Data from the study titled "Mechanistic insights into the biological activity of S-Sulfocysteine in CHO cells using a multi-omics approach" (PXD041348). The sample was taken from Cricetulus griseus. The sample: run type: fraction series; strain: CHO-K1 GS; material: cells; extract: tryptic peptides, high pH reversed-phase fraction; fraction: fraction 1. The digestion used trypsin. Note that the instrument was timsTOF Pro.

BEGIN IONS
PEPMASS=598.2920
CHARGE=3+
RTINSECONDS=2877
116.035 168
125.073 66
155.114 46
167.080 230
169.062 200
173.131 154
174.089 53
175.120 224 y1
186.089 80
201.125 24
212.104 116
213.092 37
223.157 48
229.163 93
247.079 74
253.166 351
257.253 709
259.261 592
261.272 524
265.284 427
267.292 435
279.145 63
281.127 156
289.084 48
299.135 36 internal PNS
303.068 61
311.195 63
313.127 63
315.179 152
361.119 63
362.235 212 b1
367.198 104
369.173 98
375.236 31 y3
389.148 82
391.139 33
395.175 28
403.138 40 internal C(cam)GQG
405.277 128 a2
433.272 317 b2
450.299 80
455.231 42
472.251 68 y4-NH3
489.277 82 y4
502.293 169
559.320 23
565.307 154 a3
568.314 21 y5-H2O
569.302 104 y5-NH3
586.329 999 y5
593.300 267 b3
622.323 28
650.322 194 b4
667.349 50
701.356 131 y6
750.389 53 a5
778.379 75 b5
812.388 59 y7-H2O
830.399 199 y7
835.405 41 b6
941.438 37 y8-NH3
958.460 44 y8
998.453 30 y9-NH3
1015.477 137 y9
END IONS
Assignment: (tmtpro)-GAC(cam)GQGQEDPNSLR (almost certain, 99%)
Mods: a TMTpro tag on the N-terminus and carbamidomethylation on C3 | Molecular formula: C65[13C]7H118N22[15N]2O27S | Monoisotopic mass: 1791.8495 Da | Mass error: +2.6 ppm | Explained intensity: 39% | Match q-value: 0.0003 | Organism: Cricetulus griseus